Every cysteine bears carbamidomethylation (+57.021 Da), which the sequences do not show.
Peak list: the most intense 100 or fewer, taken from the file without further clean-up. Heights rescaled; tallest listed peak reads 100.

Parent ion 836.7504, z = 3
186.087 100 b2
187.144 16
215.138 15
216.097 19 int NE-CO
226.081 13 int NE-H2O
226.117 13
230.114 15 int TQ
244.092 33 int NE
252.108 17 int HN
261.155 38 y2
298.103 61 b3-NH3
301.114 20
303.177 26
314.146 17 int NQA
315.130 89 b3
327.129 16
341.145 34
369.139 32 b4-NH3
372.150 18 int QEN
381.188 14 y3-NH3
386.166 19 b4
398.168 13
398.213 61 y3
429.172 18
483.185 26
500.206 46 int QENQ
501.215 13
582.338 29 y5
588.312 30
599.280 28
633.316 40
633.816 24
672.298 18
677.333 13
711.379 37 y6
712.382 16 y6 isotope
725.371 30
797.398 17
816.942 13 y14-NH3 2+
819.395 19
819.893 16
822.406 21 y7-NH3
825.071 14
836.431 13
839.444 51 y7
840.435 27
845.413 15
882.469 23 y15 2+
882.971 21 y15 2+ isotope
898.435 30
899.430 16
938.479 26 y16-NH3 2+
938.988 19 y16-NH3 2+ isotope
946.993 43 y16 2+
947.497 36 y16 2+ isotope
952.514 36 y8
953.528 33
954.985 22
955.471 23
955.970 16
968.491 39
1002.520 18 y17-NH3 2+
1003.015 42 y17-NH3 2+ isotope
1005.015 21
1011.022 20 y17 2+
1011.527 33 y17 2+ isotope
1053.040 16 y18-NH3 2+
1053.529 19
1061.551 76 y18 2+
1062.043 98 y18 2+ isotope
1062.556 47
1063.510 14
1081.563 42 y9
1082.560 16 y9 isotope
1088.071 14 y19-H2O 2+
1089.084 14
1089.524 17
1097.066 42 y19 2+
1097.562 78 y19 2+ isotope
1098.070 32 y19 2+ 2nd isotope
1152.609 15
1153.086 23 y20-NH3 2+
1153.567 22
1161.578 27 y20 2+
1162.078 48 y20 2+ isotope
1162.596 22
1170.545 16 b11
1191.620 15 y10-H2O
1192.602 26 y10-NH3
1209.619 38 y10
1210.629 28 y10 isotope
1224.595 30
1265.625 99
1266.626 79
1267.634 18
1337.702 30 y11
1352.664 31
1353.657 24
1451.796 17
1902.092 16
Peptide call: ANEATQENQALKQEIQEALHNK at M+1
Match confidence: 90%
Molecular formula: C104H171N33O39
Theoretical neutral mass: 2506.2412 Da
Intensity explained: 59%
Species: Pseudoramibacter alactolyticus
Residues whose order the peaks leave open: A1-N2, N8-L11, A18-L19, N21-K22

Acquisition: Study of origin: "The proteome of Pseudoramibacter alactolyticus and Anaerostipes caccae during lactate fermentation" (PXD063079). Species listed for the study: Anaerostipes caccae and Pseudoramibacter alactolyticus. Recorded for this sample: material: cells; time: mid-exponential phase. Cleaved with trypsin. Instrument used: Q Exactive. Fragmentation used: HCD.